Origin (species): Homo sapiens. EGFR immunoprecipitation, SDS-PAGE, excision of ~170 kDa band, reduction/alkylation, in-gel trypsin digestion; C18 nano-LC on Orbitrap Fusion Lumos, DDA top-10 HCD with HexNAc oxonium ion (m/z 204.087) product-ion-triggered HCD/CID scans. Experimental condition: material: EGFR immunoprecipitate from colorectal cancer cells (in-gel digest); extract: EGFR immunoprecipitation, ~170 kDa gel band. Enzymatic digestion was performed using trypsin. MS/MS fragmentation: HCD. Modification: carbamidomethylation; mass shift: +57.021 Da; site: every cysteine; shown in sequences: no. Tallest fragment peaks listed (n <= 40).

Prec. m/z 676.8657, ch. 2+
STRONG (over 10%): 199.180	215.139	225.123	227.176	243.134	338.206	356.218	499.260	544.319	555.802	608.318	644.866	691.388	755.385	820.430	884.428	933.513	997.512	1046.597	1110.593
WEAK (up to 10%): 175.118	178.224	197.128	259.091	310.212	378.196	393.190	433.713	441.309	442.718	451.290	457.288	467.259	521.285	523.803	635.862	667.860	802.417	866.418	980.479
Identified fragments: 175.118: y1 +R | 393.190: y3 +M(ox)A | 521.285: y4 +K | 608.318: y5 +S | 755.385: y6 +F | 378.196: y6++ | 884.428: y7 +E | 442.718: y7++ | 997.512: y8 +I | 499.260: y8++ | 1110.593: y9 +I | 555.802: y9++ | 243.134: b2 +EL | 356.218: b3 +I | 457.288: y4-CH4SO | 544.319: y5-CH4SO | 691.388: y6-CH4SO | 820.430: y7-CH4SO | 866.418: y7-H2O | 433.713: y7-H2O++ | 933.513: y8-CH4SO | 980.479: y8-NH3 | 467.259: y8-CH4SO++ | 1046.597: y9-CH4SO | 523.803: y9-CH4SO++ | 225.123: b2-H2O | 338.206: b3-H2O | 451.290: b4-H2O | 215.139: a2 | 644.866: precursor-CH4SO++ | 667.860: precursor-H2O++ | 199.180: LI-CO internal | 227.176: LI internal
Top candidate: ELIIEFSKM(ox)AR
Confidence: 99%
PTMs: oxidation on M9 | Formula: C60H101N15O18S | Mass error: -0.1 ppm | Bonds covered: 8 of 10 | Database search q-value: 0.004 | Species: Homo sapiens | Measured neutral mass: 1351.717 Da